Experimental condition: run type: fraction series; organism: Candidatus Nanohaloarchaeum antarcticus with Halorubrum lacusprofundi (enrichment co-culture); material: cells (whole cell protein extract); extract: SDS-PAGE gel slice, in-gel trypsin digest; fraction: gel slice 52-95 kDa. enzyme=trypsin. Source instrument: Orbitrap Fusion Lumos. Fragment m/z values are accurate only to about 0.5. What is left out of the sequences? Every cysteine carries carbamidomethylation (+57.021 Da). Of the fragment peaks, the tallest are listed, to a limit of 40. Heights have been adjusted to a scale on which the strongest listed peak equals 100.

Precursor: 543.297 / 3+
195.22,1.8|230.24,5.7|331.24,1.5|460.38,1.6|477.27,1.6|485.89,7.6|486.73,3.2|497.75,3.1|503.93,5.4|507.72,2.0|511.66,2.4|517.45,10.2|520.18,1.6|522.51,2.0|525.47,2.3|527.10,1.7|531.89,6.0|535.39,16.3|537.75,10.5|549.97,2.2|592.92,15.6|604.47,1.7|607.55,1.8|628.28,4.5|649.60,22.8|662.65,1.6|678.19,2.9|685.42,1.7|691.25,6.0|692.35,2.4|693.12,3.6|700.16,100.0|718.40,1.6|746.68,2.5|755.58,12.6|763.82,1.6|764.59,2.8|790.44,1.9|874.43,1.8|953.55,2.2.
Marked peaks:
485.89: y_8++
535.39: y_9++ +V
592.92: y_10++ +D
649.60: y_11++ +L
700.16: y_12++ +T
230.24: b_2 +TQ
953.55: y_8-NH3
755.58: b_7 or y_13-NH3++
Top hit: TQTLDVPRQEAITR 70%; else TQTIDVPRQEAITR 30%